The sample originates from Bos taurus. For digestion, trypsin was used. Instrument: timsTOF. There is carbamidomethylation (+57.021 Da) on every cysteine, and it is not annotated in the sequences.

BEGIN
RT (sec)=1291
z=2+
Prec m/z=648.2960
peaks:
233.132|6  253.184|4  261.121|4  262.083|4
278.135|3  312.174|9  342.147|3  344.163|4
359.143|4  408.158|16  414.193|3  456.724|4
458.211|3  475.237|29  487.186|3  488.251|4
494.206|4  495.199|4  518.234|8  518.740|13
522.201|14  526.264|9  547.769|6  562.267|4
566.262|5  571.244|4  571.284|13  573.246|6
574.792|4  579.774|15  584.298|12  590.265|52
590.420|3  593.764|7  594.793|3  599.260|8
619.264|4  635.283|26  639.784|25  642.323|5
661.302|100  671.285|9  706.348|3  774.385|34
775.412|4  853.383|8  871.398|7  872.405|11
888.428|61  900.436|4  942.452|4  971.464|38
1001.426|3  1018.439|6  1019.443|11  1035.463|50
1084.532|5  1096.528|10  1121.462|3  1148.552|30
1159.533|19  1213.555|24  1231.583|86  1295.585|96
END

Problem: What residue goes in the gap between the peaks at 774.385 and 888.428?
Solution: The difference is 114.043, which corresponds to asparagine (N), residue mass 114.043.

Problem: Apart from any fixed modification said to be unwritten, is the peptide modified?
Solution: Yes (oxidation on M1 and oxidation on M3).

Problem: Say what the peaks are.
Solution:
  312.174 y2 +HR
  475.237 y3 +Y
  590.265 y4 +D
  661.302 y5 +A
  774.385 y6 +L
  888.428 y7 +N
  1035.463 y8 +M[+15.9949]
  518.234 y8^2+
  1148.552 y9 +I
  261.121 b2 +M[+15.9949]I
  408.158 b3 +M[+15.9949]
  522.201 b4 +N
  635.283 b5 +L
  1121.462 b9
  458.211 y3-NH3
  573.246 y4-NH3
  871.398 y7-NH3
  971.464 y8-CH4SO
  1018.439 y8-NH3
  566.262 y9-NH3^2+
  344.163 b3-CH4SO
  571.284 b5-CH4SO
  642.323 b6-CH4SO
  233.132 a2
  494.206 a4
  639.784 parent-NH3^2+
  1295.585 parent
  262.083 internal-M[+15.9949]N
  414.193 internal-NLAD
  488.251 internal-IM[+15.9949]NL

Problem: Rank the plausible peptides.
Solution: M[+15.9949]IM[+15.9949]NLADYHR (confidence 0.99)

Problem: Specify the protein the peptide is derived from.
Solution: KH domain containing 3 like, subcortical maternal complex member (KHDC3L, E1BPE9), residues 200 to 209.

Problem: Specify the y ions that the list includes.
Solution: y2, y3, y4, y5, y6, y7, y8 and y9.